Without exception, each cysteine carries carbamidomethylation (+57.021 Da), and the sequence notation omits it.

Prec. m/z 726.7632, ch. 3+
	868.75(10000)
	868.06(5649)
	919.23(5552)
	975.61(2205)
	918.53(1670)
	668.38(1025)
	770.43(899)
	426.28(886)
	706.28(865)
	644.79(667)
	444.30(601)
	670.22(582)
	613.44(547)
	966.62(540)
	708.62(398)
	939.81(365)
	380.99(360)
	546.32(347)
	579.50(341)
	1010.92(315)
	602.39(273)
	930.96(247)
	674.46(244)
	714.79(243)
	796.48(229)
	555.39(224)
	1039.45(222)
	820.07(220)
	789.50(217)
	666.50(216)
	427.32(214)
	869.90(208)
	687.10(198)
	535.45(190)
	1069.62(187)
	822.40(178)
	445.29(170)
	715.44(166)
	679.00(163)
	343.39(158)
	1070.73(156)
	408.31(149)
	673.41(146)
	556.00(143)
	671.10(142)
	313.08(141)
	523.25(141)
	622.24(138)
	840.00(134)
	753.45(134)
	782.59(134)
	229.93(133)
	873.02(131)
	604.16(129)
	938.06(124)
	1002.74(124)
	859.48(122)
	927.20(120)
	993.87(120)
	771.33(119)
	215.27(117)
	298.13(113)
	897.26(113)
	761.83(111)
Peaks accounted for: 602.39 y6; 613.44 y12(2+); 670.22 y13(2+) +L; 770.43 y15(2+) +AE; 868.06 y17(2+) +PV; 918.53 y18(2+) +T; 1010.92 y20(2+) +AL; 1039.45 y21(2+) +G; 444.30 b5; 555.39 b11(2+); 426.28 b5-H2O; 546.32 b11-H2O(2+); 427.32 b5-H2O iso1; 445.29 b5 iso1
Hits:
  TGALTPVAELRPVSLAGSVIAR, 0.99
Calculated mass: 2177.2532 Da; Error: +6.7 ppm; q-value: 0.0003; Protein match: DNA ligase (ligA, A0A1F2PFC6)

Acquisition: Organisms in this study: Acetobacterium wieringae and Anaerotignum neopropionicum DSM 3847. The study asks how a synthetic co-culture of the carboxydotrophic acetogen Acetobacterium wieringae strain JM and the propionigenic Anaerotignum neopropionicum converts carbon monoxide into propionate. Co-cultures grown on CO with acetate were sampled for proteomics at the acetogenic phase (day 4) and at later propionigenic phases (days 11 and 15); gel lanes were cut into slices and measured separately. Recorded for this sample: strain: Acetobacterium wieringae strain JM + Anaerotignum neopropionicum DSM 3847; material: cell pellet; treatment: carbon monoxide with 20 mM acetate; medium: basal medium with 1 mM formate, 0.1 g/L yeast extract, 20 mM acetate, CO/N2/CO2 (50:30:20) headspace; time: day 4; extract: SDS lysate, in-gel trypsin digest; fraction: gel slice 1. Digestion was done with trypsin. MS/MS on LTQ Orbitrap, fragmentation by CID. Expect fragment mass errors of up to 0.5 m/z.